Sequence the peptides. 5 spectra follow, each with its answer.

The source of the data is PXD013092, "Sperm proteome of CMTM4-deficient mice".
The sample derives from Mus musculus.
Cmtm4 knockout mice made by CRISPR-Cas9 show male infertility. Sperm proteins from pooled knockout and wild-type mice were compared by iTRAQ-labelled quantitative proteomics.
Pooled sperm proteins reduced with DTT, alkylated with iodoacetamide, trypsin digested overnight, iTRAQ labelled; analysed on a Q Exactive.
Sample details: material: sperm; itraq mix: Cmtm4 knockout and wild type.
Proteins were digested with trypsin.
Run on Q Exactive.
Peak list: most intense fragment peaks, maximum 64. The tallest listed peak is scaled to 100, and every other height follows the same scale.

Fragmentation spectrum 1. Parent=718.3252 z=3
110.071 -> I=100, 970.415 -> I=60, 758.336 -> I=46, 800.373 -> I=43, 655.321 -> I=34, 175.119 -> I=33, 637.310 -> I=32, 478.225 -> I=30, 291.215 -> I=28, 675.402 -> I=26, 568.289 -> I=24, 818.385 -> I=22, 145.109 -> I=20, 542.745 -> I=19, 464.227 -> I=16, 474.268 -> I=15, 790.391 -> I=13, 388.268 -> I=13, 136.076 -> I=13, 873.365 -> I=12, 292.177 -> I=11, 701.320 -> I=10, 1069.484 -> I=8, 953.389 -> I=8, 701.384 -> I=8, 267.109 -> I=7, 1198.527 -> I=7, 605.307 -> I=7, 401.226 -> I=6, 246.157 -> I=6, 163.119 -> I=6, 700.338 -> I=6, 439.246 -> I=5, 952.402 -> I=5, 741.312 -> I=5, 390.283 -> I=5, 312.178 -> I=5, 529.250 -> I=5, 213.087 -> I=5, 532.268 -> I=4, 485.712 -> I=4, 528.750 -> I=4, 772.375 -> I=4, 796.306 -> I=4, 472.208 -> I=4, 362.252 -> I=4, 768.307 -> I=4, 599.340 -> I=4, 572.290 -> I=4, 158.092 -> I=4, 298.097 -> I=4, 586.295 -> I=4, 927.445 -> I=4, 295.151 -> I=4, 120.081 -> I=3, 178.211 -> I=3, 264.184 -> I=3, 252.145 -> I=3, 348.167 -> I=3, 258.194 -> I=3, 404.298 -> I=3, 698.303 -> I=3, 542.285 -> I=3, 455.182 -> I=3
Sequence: (+144.10)-FFESYHEVPDGTQC(+57.02)HR, firm
Modified residues: an iTRAQ 4-plex tag on the N-terminus and carbamidomethylation on C14; Mass error: -0.8 ppm; Source protein: NADH dehydrogenase [ubiquinone] 1 alpha subcomplex subunit 11 (Ndufa11, Q9D8B4); Organism: Mus musculus; Observed mass: 2151.954 Da
Peaks accounted for:
110.071 -> I=100 = imm. H, 970.415 -> I=60 = y8, 758.336 -> I=46 = y6, 800.373 -> I=43 = b5-H2O, 655.321 -> I=34 = b4, 175.119 -> I=33 = y1, 637.310 -> I=32 = b4-H2O, 478.225 -> I=30 = b6^2+, 291.215 -> I=28 = n/a, 675.402 -> I=26 = n/a, 568.289 -> I=24 = b3, 818.385 -> I=22 = b5, 145.109 -> I=20 = intact tag, 542.745 -> I=19 = b7^2+, 464.227 -> I=16 = n/a, 474.268 -> I=15 = n/a, 790.391 -> I=13 = a5, 388.268 -> I=13 = n/a, 136.076 -> I=13 = imm. Y, 873.365 -> I=12 = y7, 292.177 -> I=11 = b1, 701.320 -> I=10 = y5, 1069.484 -> I=8 = y9, 953.389 -> I=8 = y8-NH3, 701.384 -> I=8 = n/a, 267.109 -> I=7 = int. HE, 1198.527 -> I=7 = y10, 605.307 -> I=7 = n/a, 401.226 -> I=6 = n/a, 246.157 -> I=6 = n/a, 163.119 -> I=6 = n/a, 700.338 -> I=6 = n/a, 439.246 -> I=5 = b2, 952.402 -> I=5 = y8-H2O, 741.312 -> I=5 = y6-NH3, 390.283 -> I=5 = n/a, 312.178 -> I=5 = y2, 529.250 -> I=5 = n/a, 213.087 -> I=5 = int. PD, 532.268 -> I=4 = n/a, 485.712 -> I=4 = y8^2+, 528.750 -> I=4 = n/a, 772.375 -> I=4 = n/a, 796.306 -> I=4 = n/a, 472.208 -> I=4 = y3, 362.252 -> I=4 = n/a, 768.307 -> I=4 = n/a, 599.340 -> I=4 = n/a, 572.290 -> I=4 = n/a, 158.092 -> I=4 = y1-NH3, 298.097 -> I=4 = int. C(+57.02)H, 586.295 -> I=4 = n/a, 927.445 -> I=4 = n/a, 295.151 -> I=4 = y2-NH3, 120.081 -> I=3 = imm. F, 178.211 -> I=3 = n/a, 264.184 -> I=3 = a1, 252.145 -> I=3 = n/a, 348.167 -> I=3 = n/a, 258.194 -> I=3 = n/a, 404.298 -> I=3 = n/a, 698.303 -> I=3 = n/a, 542.285 -> I=3 = n/a, 455.182 -> I=3 = y3-NH3

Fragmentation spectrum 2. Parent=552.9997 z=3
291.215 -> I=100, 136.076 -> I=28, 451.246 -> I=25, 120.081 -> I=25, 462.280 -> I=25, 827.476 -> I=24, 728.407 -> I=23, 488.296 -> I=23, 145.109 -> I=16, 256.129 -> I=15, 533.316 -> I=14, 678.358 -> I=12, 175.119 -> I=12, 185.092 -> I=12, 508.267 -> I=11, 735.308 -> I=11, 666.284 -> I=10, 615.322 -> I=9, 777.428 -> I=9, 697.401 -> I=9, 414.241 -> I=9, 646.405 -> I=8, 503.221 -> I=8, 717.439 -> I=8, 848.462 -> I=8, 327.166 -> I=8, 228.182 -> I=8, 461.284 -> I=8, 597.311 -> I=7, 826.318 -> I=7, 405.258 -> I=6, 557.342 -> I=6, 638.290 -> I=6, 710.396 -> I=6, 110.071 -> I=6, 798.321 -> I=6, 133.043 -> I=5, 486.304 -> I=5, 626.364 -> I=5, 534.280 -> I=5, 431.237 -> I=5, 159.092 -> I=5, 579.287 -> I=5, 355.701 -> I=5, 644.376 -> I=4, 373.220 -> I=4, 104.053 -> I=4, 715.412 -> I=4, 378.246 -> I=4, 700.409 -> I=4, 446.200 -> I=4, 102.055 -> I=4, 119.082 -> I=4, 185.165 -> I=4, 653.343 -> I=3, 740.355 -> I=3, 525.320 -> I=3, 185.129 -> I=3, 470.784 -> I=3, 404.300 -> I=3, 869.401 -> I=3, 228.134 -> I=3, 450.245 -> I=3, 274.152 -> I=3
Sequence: (+144.10)-QASPSIVIALAGNK(+144.10), firm
Modified residues: an iTRAQ 4-plex tag on the N-terminus and an iTRAQ 4-plex tag on K14; Mass error: -2.5 ppm; Source protein: Ras-related protein Rab-5B (Rab5b, P61021); Organism: Mus musculus; Observed mass: 1655.977 Da
Peaks accounted for:
291.215 -> I=100 = y1, 136.076 -> I=28 = n/a, 451.246 -> I=25 = n/a, 120.081 -> I=25 = n/a, 462.280 -> I=25 = y3, 827.476 -> I=24 = b7, 728.407 -> I=23 = b6, 488.296 -> I=23 = n/a, 145.109 -> I=16 = intact tag, 256.129 -> I=15 = int. ASP, 533.316 -> I=14 = y4, 678.358 -> I=12 = n/a, 175.119 -> I=12 = n/a, 185.092 -> I=12 = n/a, 508.267 -> I=11 = n/a, 735.308 -> I=11 = n/a, 666.284 -> I=10 = n/a, 615.322 -> I=9 = b5, 777.428 -> I=9 = n/a, 697.401 -> I=9 = n/a, 414.241 -> I=9 = n/a, 646.405 -> I=8 = y5, 503.221 -> I=8 = n/a, 717.439 -> I=8 = y6, 848.462 -> I=8 = n/a, 327.166 -> I=8 = n/a, 228.182 -> I=8 = n/a, 461.284 -> I=8 = n/a, 597.311 -> I=7 = b5-H2O, 826.318 -> I=7 = n/a, 405.258 -> I=6 = y2, 557.342 -> I=6 = n/a, 638.290 -> I=6 = n/a, 710.396 -> I=6 = b6-H2O, 110.071 -> I=6 = n/a, 798.321 -> I=6 = n/a, 133.043 -> I=5 = n/a, 486.304 -> I=5 = n/a, 626.364 -> I=5 = n/a, 534.280 -> I=5 = n/a, 431.237 -> I=5 = b3, 159.092 -> I=5 = n/a, 579.287 -> I=5 = n/a, 355.701 -> I=5 = n/a, 644.376 -> I=4 = n/a, 373.220 -> I=4 = n/a, 104.053 -> I=4 = n/a, 715.412 -> I=4 = n/a, 378.246 -> I=4 = n/a, 700.409 -> I=4 = y6-NH3, 446.200 -> I=4 = n/a, 102.055 -> I=4 = n/a, 119.082 -> I=4 = n/a, 185.165 -> I=4 = n/a, 653.343 -> I=3 = n/a, 740.355 -> I=3 = n/a, 525.320 -> I=3 = n/a, 185.129 -> I=3 = n/a, 470.784 -> I=3 = n/a, 404.300 -> I=3 = n/a, 869.401 -> I=3 = n/a, 228.134 -> I=3 = n/a, 450.245 -> I=3 = n/a, 274.152 -> I=3 = n/a

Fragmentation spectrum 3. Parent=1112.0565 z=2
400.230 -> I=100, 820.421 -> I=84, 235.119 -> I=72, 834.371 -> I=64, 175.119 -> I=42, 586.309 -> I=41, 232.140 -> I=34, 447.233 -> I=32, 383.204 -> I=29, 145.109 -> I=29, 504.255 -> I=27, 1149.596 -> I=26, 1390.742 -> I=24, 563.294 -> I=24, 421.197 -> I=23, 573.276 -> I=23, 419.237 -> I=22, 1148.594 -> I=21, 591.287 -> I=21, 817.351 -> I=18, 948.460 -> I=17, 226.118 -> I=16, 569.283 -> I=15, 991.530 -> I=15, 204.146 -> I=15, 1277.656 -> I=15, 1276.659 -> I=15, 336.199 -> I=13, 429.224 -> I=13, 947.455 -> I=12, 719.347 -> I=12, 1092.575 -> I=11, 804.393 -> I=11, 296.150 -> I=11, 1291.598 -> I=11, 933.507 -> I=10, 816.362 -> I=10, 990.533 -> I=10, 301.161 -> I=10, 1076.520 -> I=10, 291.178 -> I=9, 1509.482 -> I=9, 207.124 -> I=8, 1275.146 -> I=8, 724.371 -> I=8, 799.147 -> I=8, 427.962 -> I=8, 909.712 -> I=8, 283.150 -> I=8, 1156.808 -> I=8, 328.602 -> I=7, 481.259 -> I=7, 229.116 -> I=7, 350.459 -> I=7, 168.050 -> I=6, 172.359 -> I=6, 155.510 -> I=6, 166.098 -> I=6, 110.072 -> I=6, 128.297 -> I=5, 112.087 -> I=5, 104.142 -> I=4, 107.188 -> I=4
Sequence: (+144.10)-SSQGSQDLQGTGLPHWPQR, firm
Modified residues: an iTRAQ 4-plex tag on the N-terminus; Mass error: +1.5 ppm; Source protein: Radial spoke head protein 6 homolog A (Rsph6a, Q8CDR2); Organism: Mus musculus; Observed mass: 2222.098 Da
Peaks accounted for:
400.230 -> I=100 = y3, 820.421 -> I=84 = y6, 235.119 -> I=72 = int. PH, 834.371 -> I=64 = b7, 175.119 -> I=42 = y1, 586.309 -> I=41 = y4, 232.140 -> I=34 = b1, 447.233 -> I=32 = b3, 383.204 -> I=29 = y3-NH3, 145.109 -> I=29 = intact tag, 504.255 -> I=27 = b4, 1149.596 -> I=26 = y10 M+1, 1390.742 -> I=24 = n/a, 563.294 -> I=24 = a5, 421.197 -> I=23 = int. PHW, 573.276 -> I=23 = b5-H2O, 419.237 -> I=22 = a3, 1148.594 -> I=21 = y10, 591.287 -> I=21 = b5, 817.351 -> I=18 = b7-NH3, 948.460 -> I=17 = n/a, 226.118 -> I=16 = int. PQ, 569.283 -> I=15 = y4-NH3, 991.530 -> I=15 = n/a, 204.146 -> I=15 = a1, 1277.656 -> I=15 = y11 M+1, 1276.659 -> I=15 = y11, 336.199 -> I=13 = n/a, 429.224 -> I=13 = b3-H2O, 947.455 -> I=12 = b8, 719.347 -> I=12 = b6, 1092.575 -> I=11 = n/a, 804.393 -> I=11 = n/a, 296.150 -> I=11 = n/a, 1291.598 -> I=11 = n/a, 933.507 -> I=10 = y7, 816.362 -> I=10 = b7-H2O, 990.533 -> I=10 = y8, 301.161 -> I=10 = b2-H2O, 1076.520 -> I=10 = n/a, 291.178 -> I=9 = a2, 1509.482 -> I=9 = n/a, 207.124 -> I=8 = int. PH-CO, 1275.146 -> I=8 = n/a, 724.371 -> I=8 = n/a, 799.147 -> I=8 = n/a, 427.962 -> I=8 = n/a, 909.712 -> I=8 = n/a, 283.150 -> I=8 = n/a, 1156.808 -> I=8 = n/a, 328.602 -> I=7 = n/a, 481.259 -> I=7 = n/a, 229.116 -> I=7 = int. DL, 350.459 -> I=7 = n/a, 168.050 -> I=6 = n/a, 172.359 -> I=6 = n/a, 155.510 -> I=6 = n/a, 166.098 -> I=6 = n/a, 110.072 -> I=6 = imm. H, 128.297 -> I=5 = n/a, 112.087 -> I=5 = imm. R-NH3, 104.142 -> I=4 = n/a, 107.188 -> I=4 = n/a

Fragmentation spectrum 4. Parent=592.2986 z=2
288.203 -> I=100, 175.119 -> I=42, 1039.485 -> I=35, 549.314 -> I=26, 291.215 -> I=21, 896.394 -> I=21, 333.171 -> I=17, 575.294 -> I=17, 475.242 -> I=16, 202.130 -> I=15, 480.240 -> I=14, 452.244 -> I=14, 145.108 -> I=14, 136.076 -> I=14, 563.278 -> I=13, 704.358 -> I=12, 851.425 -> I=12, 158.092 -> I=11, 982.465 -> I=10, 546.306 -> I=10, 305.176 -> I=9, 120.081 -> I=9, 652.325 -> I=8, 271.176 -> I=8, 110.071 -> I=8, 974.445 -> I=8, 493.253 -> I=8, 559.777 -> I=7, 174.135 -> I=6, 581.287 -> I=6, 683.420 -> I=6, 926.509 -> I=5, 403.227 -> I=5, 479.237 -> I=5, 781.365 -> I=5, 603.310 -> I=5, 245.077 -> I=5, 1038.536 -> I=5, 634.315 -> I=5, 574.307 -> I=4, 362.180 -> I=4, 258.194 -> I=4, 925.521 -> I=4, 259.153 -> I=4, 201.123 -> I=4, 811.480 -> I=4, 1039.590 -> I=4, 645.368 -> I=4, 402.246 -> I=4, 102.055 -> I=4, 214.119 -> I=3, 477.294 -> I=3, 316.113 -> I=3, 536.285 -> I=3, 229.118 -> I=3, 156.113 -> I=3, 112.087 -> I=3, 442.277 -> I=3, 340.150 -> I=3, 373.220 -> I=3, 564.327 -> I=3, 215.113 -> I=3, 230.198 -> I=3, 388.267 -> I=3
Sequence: (+144.10)-GMFTAEDLR, firm
Modified residues: an iTRAQ 4-plex tag on the N-terminus; Mass error: +0.1 ppm; Source protein: V-type proton ATPase subunit F (Atp6v1f, Q9D1K2); Organism: Mus musculus; Observed mass: 1182.583 Da
Peaks accounted for:
288.203 -> I=100 = y2, 175.119 -> I=42 = y1, 1039.485 -> I=35 = n/a, 549.314 -> I=26 = n/a, 291.215 -> I=21 = n/a, 896.394 -> I=21 = b7, 333.171 -> I=17 = b2, 575.294 -> I=17 = n/a, 475.242 -> I=16 = n/a, 202.130 -> I=15 = b1, 480.240 -> I=14 = b3, 452.244 -> I=14 = a3, 145.108 -> I=14 = intact tag, 136.076 -> I=14 = n/a, 563.278 -> I=13 = b4-H2O, 704.358 -> I=12 = y6, 851.425 -> I=12 = y7, 158.092 -> I=11 = y1-NH3, 982.465 -> I=10 = y8, 546.306 -> I=10 = n/a, 305.176 -> I=9 = a2, 120.081 -> I=9 = imm. F, 652.325 -> I=8 = b5, 271.176 -> I=8 = y2-NH3, 110.071 -> I=8 = n/a, 974.445 -> I=8 = n/a, 493.253 -> I=8 = n/a, 559.777 -> I=7 = n/a, 174.135 -> I=6 = a1, 581.287 -> I=6 = b4, 683.420 -> I=6 = n/a, 926.509 -> I=5 = n/a, 403.227 -> I=5 = y3, 479.237 -> I=5 = n/a, 781.365 -> I=5 = b6, 603.310 -> I=5 = y5, 245.077 -> I=5 = int. ED, 1038.536 -> I=5 = n/a, 634.315 -> I=5 = b5-H2O, 574.307 -> I=4 = n/a, 362.180 -> I=4 = n/a, 258.194 -> I=4 = n/a, 925.521 -> I=4 = n/a, 259.153 -> I=4 = n/a, 201.123 -> I=4 = int. DL-CO, 811.480 -> I=4 = n/a, 1039.590 -> I=4 = n/a, 645.368 -> I=4 = n/a, 402.246 -> I=4 = n/a, 102.055 -> I=4 = imm. E, 214.119 -> I=3 = n/a, 477.294 -> I=3 = n/a, 316.113 -> I=3 = int. AED, 536.285 -> I=3 = n/a, 229.118 -> I=3 = int. DL, 156.113 -> I=3 = n/a, 112.087 -> I=3 = imm. R-NH3, 442.277 -> I=3 = n/a, 340.150 -> I=3 = n/a, 373.220 -> I=3 = n/a, 564.327 -> I=3 = n/a, 215.113 -> I=3 = n/a, 230.198 -> I=3 = n/a, 388.267 -> I=3 = n/a

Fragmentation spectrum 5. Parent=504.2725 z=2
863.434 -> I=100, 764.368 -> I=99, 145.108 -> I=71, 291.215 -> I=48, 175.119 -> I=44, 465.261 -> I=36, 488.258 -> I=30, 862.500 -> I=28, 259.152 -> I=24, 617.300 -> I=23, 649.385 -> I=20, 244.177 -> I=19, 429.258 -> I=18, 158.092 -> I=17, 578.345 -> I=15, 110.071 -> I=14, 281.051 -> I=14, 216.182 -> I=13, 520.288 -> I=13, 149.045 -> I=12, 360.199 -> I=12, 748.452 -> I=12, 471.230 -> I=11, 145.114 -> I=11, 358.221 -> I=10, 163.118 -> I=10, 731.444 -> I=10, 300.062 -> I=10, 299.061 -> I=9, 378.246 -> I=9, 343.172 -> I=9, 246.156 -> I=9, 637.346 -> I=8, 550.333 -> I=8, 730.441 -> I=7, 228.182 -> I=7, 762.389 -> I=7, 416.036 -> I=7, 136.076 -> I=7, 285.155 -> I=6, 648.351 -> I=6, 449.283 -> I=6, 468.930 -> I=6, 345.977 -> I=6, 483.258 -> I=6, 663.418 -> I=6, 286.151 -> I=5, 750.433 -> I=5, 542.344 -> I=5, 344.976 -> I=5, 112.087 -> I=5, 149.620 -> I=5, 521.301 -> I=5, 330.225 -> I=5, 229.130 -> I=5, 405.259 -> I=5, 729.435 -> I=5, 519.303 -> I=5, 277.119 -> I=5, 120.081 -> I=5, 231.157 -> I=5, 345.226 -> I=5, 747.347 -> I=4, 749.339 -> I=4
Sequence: (+144.10)-VFEQGGAR, firm
Modified residues: an iTRAQ 4-plex tag on the N-terminus; Mass error: -1.3 ppm; Source protein: Iron-sulfur cluster assembly 2 homolog, mitochondrial (Isca2, Q9DCB8); Organism: Mus musculus; Observed mass: 1006.530 Da
Peaks accounted for:
863.434 -> I=100 = n/a, 764.368 -> I=99 = y7, 145.108 -> I=71 = intact tag, 291.215 -> I=48 = n/a, 175.119 -> I=44 = y1, 465.261 -> I=36 = n/a, 488.258 -> I=30 = y5, 862.500 -> I=28 = n/a, 259.152 -> I=24 = n/a, 617.300 -> I=23 = y6, 649.385 -> I=20 = n/a, 244.177 -> I=19 = b1, 429.258 -> I=18 = n/a, 158.092 -> I=17 = y1-NH3, 578.345 -> I=15 = n/a, 110.071 -> I=14 = n/a, 281.051 -> I=14 = n/a, 216.182 -> I=13 = a1, 520.288 -> I=13 = b3, 149.045 -> I=12 = n/a, 360.199 -> I=12 = y4, 748.452 -> I=12 = n/a, 471.230 -> I=11 = y5-NH3, 145.114 -> I=11 = n/a, 358.221 -> I=10 = n/a, 163.118 -> I=10 = n/a, 731.444 -> I=10 = n/a, 300.062 -> I=10 = n/a, 299.061 -> I=9 = n/a, 378.246 -> I=9 = n/a, 343.172 -> I=9 = y4-NH3, 246.156 -> I=9 = y2, 637.346 -> I=8 = n/a, 550.333 -> I=8 = n/a, 730.441 -> I=7 = n/a, 228.182 -> I=7 = n/a, 762.389 -> I=7 = b6, 416.036 -> I=7 = n/a, 136.076 -> I=7 = n/a, 285.155 -> I=6 = n/a, 648.351 -> I=6 = b4, 449.283 -> I=6 = n/a, 468.930 -> I=6 = n/a, 345.977 -> I=6 = n/a, 483.258 -> I=6 = n/a, 663.418 -> I=6 = n/a, 286.151 -> I=5 = y3-NH3, 750.433 -> I=5 = n/a, 542.344 -> I=5 = n/a, 344.976 -> I=5 = n/a, 112.087 -> I=5 = imm. R-NH3, 149.620 -> I=5 = n/a, 521.301 -> I=5 = n/a, 330.225 -> I=5 = n/a, 229.130 -> I=5 = y2-NH3, 405.259 -> I=5 = n/a, 729.435 -> I=5 = n/a, 519.303 -> I=5 = n/a, 277.119 -> I=5 = n/a, 120.081 -> I=5 = imm. F, 231.157 -> I=5 = n/a, 345.226 -> I=5 = n/a, 747.347 -> I=4 = y7-NH3, 749.339 -> I=4 = n/a